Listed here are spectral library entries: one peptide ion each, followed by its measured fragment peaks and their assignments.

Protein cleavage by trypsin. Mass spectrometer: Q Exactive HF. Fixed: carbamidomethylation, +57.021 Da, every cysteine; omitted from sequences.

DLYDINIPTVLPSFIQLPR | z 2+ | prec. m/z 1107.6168
152.08 : 2,
152.09 : 4,
159.09 : 2,
169.10 : 2,
171.11 : 2,
175.12 : 3 y1,
200.14 : 2 int. IN-CO,
201.12 : 12 a2,
204.09 : 2,
211.14 : 1 int. IP,
228.13 : 6 int. IN,
229.12 : 15 b2,
268.17 : 1,
272.17 : 4 y2,
279.10 : 4 int. YD,
280.17 : 2 int. PTV-H2O,
297.18 : 2,
298.18 : 3 int. PTV,
341.22 : 2 int. INI,
343.16 : 9 int. DIN,
347.16 : 2,
364.19 : 1 a3,
385.25 : 2 y3,
392.18 : 11 b3,
456.25 : 6 int. DINI,
458.19 : 2,
489.20 : 3 b4-H2O,
506.22 : 4,
507.21 : 21 b4,
513.32 : 3 y4,
571.28 : 3,
573.31 : 2,
574.29 : 2,
575.28 : 2,
592.30 : 3 a5,
602.28 : 2 b5-H2O,
604.23 : 2,
619.31 : 3,
620.30 : 8 b5,
686.38 : 1 int. PSFIQL,
689.32 : 3,
699.30 : 2,
707.34 : 1,
716.32 : 2 b6-H2O,
717.32 : 3 b6-NH3,
734.33 : 9 b6,
847.42 : 11 b7,
906.52 : 2,
957.55 : 21 y8,
1070.64 : 13 y9,
1081.54 : 3,
1169.70 : 1 y10,
1194.62 : 2,
1270.75 : 3 y11,
1271.76 : 3 y11 isotope,
1324.77 : 1,
1349.77 : 2 y12-H2O,
1350.78 : 3 y12-NH3,
1367.81 : 100 y12,
1370.80 : 2,
1392.68 : 1,
1480.89 : 5 y13,
1594.94 : 8 y14,
1595.94 : 9 y14 isotope
How sure: confident